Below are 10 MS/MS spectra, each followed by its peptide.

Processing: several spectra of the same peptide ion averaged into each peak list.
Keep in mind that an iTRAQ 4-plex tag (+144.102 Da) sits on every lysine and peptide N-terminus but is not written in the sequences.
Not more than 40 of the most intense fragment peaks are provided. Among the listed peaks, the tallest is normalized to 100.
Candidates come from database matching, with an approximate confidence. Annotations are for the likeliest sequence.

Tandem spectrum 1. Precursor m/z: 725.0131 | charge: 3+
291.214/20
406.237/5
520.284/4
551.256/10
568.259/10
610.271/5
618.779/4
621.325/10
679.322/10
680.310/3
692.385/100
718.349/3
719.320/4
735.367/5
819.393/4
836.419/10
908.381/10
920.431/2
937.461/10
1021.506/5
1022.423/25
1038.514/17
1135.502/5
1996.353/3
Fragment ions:
b7: 1022.42
y1: 291.21
y8: 1038.51
b3: 551.26
y6: 836.42
y7: 937.46
b6: 908.38
b4: 679.32
y4: 621.33
b8: 1135.50
y2: 406.24
y5: 735.37
y8-NH3: 1021.51
prec-NH3(3+): 719.32
y3: 520.28
y6-NH3: 819.39
y5-NH3: 718.35
y7-NH3: 920.43
Peptide candidates:
- NYEQNDNITTTNTNDK (prob. 0.99)
Bonds covered: 12 of 15

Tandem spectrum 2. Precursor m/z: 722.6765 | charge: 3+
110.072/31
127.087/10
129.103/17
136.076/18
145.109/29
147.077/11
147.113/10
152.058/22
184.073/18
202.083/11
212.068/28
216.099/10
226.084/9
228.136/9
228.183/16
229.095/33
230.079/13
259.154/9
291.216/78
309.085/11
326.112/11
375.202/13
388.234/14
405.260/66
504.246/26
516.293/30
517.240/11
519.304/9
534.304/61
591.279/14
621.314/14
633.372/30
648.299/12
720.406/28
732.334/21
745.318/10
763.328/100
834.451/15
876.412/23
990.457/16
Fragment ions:
b6: 763.33
y1: 291.22
y2: 405.26
y3: 534.30
NN internal: 229.10
y3-H2O: 516.29
y4: 633.37
intact tag: 145.11
y5: 720.41
b3: 504.25
b7: 876.41
NS-H2O internal: 184.07
b8: 990.46
y6: 834.45
y2-NH3: 388.23
b4: 591.28
b2: 375.20
b5: 648.30
NS internal: 202.08
b6-H2O: 745.32
LN internal: 228.14
Peptide candidates:
- TEESGDLNNNNNSVENK (prob. 0.99)
Bonds covered: 13 of 16

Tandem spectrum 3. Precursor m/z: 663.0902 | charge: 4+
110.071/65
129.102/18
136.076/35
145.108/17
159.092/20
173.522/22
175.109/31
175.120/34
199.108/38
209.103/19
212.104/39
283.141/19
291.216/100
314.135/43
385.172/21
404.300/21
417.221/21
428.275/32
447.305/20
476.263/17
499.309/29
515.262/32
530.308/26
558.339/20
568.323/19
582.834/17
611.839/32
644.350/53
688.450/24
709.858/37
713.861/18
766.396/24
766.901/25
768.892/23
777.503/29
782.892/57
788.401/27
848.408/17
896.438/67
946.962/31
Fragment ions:
y14(2+): 896.44
immonium H: 110.07
b5: 644.35
y1: 175.12
y15(2+): 946.96
y12(2+): 788.40
b4: 530.31
b3: 417.22
intact tag: 145.11
Peptide candidates:
- SQGINLTSEHDIREFLEVFDR (prob. 0.90)
Bonds covered: 7 of 20

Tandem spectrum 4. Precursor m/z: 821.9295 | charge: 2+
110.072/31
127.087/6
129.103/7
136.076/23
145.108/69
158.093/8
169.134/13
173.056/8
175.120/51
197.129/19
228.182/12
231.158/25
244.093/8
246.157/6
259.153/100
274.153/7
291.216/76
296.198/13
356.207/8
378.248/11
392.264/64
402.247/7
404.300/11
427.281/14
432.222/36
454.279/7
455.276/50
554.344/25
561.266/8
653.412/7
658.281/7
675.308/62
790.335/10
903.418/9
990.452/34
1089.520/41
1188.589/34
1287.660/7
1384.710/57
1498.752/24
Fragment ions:
b1: 259.15
intact tag: 145.11
y6: 675.31
y13: 1384.71
y1: 175.12
b3: 455.28
y10: 1089.52
y4: 432.22
y11: 1188.59
y9: 990.45
a1: 231.16
b4: 554.34
PV internal: 197.13
a3: 427.28
PVV internal: 296.20
PV-CO internal: 169.13
y7: 790.34
y8: 903.42
y1-NH3: 158.09
y5: 561.27
b2: 356.21
NE internal: 244.09
b5: 653.41
y6-NH3: 658.28
y12: 1287.66
Peptide candidates:
- NPVVVSIDNEGAER (prob. 0.99)
Bonds covered: 11 of 13

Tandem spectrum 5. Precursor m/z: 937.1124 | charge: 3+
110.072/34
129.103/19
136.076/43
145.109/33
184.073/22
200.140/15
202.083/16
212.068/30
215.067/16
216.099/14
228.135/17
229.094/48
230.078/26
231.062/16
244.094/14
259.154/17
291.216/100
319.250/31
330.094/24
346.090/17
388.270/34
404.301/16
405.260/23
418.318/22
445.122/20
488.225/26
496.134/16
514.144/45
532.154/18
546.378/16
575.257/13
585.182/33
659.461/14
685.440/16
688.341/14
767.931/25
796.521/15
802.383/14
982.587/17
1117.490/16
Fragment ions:
y1: 291.22
intact tag: 145.11
b3: 488.23
b1: 259.15
b9: 1117.49
b5: 688.34
b6: 802.38
b4: 575.26
Peptide candidates:
- NNDSLNGEEINNNDLNNTNFQK (prob. 0.90)
Bonds covered: 7 of 21

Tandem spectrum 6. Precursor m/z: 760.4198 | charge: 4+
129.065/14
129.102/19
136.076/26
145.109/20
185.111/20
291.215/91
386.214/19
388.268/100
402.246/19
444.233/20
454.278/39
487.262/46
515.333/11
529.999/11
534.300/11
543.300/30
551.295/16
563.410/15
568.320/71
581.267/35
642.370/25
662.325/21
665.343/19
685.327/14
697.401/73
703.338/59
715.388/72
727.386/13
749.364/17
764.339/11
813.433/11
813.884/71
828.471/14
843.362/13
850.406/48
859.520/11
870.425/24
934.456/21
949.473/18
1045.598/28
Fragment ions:
y1: 291.22
y13(3+): 697.40
b5: 703.34
b6: 850.41
b3: 487.26
y13(2+): 1045.60
immonium Y: 136.08
intact tag: 145.11
b7: 949.47
y2: 563.41
b5-H2O: 685.33
KEI internal: 515.33
y9(3+): 530.00
Peptide candidates:
- NLDSEFVPFEEKEIFSLYKK (prob. 0.90)
Bonds covered: 7 of 19

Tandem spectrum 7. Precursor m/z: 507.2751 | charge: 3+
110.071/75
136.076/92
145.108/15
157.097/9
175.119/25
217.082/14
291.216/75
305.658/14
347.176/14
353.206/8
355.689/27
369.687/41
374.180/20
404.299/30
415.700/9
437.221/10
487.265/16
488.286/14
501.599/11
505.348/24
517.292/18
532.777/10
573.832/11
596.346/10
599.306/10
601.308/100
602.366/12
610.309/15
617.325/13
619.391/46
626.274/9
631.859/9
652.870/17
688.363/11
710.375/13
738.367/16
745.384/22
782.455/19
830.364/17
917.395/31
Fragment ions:
b4: 601.31
immonium Y: 136.08
y1: 291.22
immonium H: 110.07
y4: 619.39
b5(2+): 369.69
y2: 404.30
y3: 505.35
b2: 374.18
y5: 782.46
b5: 738.37
b3: 487.27
intact tag: 145.11
a5: 710.38
y4-NH3: 602.37
prec-NH3(3+): 501.60
Peptide candidates:
- NDLNHYNTLK (prob. 0.99)
Bonds covered: 8 of 9

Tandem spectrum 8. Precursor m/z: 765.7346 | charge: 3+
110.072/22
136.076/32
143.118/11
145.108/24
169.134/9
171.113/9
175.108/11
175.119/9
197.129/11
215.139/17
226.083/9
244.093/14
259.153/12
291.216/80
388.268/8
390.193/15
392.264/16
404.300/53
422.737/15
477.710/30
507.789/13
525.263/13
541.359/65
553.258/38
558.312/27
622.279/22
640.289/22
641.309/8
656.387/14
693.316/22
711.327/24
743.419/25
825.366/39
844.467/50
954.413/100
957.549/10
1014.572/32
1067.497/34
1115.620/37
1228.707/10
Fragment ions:
b7: 954.41
y1: 291.22
y3: 541.36
y2: 404.30
y6: 844.47
b6: 825.37
b3: 553.26
y9: 1115.62
b8: 1067.50
y8: 1014.57
immonium Y: 136.08
y9(2+): 558.31
y5: 743.42
b5: 711.33
intact tag: 145.11
b5-H2O: 693.32
immonium H: 110.07
b4-H2O: 622.28
b4: 640.29
IT internal: 215.14
y6(2+): 422.74
b2: 390.19
y4: 656.39
NE internal: 244.09
y8(2+): 507.79
a3: 525.26
b1: 259.15
GI-CO internal: 143.12
IT-H2O internal: 197.13
y10: 1228.71
y7: 957.55
GI internal: 171.11
NE-H2O internal: 226.08
Peptide candidates:
- NMYSANELITGITSDHLK (prob. 0.99)
Bonds covered: 17 of 17

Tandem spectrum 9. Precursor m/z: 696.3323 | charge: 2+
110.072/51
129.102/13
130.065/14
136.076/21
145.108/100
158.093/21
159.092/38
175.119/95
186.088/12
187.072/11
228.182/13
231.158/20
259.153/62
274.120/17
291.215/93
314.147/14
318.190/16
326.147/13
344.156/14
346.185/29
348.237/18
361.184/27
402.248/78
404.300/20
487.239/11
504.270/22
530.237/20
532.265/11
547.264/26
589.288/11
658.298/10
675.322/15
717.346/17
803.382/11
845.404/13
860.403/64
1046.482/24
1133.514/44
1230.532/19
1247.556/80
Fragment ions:
intact tag: 145.11
y1: 175.12
y7: 860.40
b1: 259.15
y9: 1133.51
immonium W: 159.09
b2: 346.19
y3: 361.18
y4: 547.26
y8: 1046.48
a3: 504.27
y1-NH3: 158.09
y4-NH3: 530.24
a1: 231.16
b5: 717.35
SW internal: 274.12
a2: 318.19
y5: 675.32
y3-NH3: 344.16
GQQ internal: 314.15
b6: 845.40
GQ internal: 186.09
GE internal: 187.07
b3: 532.27
b4: 589.29
y6: 803.38
y5-NH3: 658.30
Peptide candidates:
- NSWGQQWGER (prob. 0.99)
Bonds covered: 8 of 9

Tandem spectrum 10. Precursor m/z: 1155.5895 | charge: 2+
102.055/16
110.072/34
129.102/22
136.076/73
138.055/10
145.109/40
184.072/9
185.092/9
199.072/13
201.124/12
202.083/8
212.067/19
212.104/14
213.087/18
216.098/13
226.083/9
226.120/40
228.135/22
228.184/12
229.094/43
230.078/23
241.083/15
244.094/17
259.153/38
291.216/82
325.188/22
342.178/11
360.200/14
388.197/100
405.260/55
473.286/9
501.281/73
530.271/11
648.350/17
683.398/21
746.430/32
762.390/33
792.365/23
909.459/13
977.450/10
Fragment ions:
b2: 388.20
y1: 291.22
b3: 501.28
y2: 405.26
NN internal: 229.09
intact tag: 145.11
b1: 259.15
b5: 762.39
y5: 746.43
DN internal: 230.08
NI internal: 228.14
b4: 648.35
immonium E: 102.06
a2: 360.20
b6: 909.46
NNI internal: 342.18
a3: 473.29
DN-CO internal: 202.08
Peptide candidates:
- NEIFNFDNVNNVNNINK (prob. 0.99)
Bonds covered: 9 of 16

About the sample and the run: Taxon: Plasmodium falciparum. The fragments were produced by HCD.